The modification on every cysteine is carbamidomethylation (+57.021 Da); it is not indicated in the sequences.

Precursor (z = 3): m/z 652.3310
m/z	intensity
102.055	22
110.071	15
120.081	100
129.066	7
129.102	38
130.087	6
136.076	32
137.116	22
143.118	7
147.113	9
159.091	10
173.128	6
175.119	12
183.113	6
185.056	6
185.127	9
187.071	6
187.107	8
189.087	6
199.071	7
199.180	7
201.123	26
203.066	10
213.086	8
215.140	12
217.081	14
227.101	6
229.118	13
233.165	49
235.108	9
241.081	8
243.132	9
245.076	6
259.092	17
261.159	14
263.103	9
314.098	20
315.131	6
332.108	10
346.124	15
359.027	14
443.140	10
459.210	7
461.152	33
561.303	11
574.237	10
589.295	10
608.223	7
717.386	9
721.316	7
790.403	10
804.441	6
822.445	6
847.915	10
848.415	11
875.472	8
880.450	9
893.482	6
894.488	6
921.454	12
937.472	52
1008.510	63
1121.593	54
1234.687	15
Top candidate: IFDSEEILAGYKREGID
Chance of being right: 0.99
Chemical formula: C87H135N21O30; Precursor mass error: +1.4 ppm; Explained intensity: 73%; Bond coverage: 10 of 16; Protein's organism: Homo sapiens; Neutral mass: 1953.971 Da; Order not shown by the fragments: S4-E6, R13-D17
Assigned peaks: 120.081 is F immonium, 1008.510 is y9, 1121.593 is y10, 937.472 is y8, 233.165 is a2, 461.152 is internal DSEE, 136.076 is Y immonium, 102.055 is E immonium, 314.098 is internal DSE-H2O, 259.092 is internal EE, 346.124 is internal SEE, 1234.687 is y11, 217.081 is internal SE, 261.159 is b2, 229.118 is y2-H2O, 921.454 is y16++, 215.140 is internal EI-CO, 848.415 is y15++ M+1, 561.303 is y10++, 332.108 is internal DSE, 790.403 is y14++, 589.295 is y5, 203.066 is internal DS, 847.915 is y15++, 185.127 is internal LA, 880.450 is y7, 263.103 is internal FD, 243.132 is internal EI, 717.386 is y6, 235.108 is internal FD-CO, 241.081 is internal EE-H2O, 199.071 is internal SE-H2O, 721.316 is b6, 459.210 is internal SEEI, 129.066 is internal AG, 189.087 is internal SE-CO, 185.056 is internal DS-H2O, 187.071 is internal EG

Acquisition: The sample analysed here came from Homo sapiens. Experimental condition: material: breast tumour tissue (FFPE) spiked with super-SILAC mix. Fragmentation type: HCD.